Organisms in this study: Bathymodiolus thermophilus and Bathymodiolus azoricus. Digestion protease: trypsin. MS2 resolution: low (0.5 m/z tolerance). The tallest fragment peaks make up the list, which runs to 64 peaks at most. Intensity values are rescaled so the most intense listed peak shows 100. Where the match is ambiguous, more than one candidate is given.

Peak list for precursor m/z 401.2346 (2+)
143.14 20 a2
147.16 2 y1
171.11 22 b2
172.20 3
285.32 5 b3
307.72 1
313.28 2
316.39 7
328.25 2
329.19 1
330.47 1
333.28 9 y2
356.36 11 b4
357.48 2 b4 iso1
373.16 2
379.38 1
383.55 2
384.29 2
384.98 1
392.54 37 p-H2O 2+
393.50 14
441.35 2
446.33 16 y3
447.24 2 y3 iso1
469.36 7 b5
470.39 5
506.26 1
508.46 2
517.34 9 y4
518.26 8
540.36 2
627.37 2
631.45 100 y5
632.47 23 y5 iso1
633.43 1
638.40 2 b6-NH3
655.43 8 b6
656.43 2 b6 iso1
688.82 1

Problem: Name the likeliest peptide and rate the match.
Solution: GLNALWK
Chance of being right: 99%